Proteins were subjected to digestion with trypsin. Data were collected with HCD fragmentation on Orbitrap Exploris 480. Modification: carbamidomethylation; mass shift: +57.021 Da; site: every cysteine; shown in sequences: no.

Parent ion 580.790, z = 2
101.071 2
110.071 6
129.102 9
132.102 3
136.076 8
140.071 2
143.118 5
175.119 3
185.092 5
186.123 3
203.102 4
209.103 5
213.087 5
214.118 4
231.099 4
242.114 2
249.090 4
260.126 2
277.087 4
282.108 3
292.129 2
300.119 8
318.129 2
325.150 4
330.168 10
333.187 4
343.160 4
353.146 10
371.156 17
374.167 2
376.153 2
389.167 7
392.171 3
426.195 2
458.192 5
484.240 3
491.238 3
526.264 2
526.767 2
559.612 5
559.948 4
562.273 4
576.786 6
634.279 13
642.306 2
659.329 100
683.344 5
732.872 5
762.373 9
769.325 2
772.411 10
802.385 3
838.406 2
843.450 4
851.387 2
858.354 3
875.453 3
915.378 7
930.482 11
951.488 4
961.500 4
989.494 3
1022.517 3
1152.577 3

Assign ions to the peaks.
175.119 y1 +R
392.171 y3 +CG
491.238 y4 +V
562.273 y5 +A
659.329 y6 +P
330.168 y6++
772.411 y7 +L
843.450 y8 +A
930.482 y9 +S
231.099 b2 +ET
318.129 b3 +S
389.167 b4 +A
642.306 y6-NH3
213.087 b2-H2O
300.119 b3-H2O
371.156 b4-H2O
484.240 b5-H2O
203.102 a2
242.114 internal TSA-H2O
260.126 internal TSA

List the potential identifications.
#1 ETSALPAVCGR (99%)
Likely co-fragmented peptide: M(ox)EVNVYNIKGEDTGR (3+, m/z 580.94): b2 277.087, y3 333.187, b3 376.153, y6 634.279, y7 762.373, y8 875.453, y9 989.494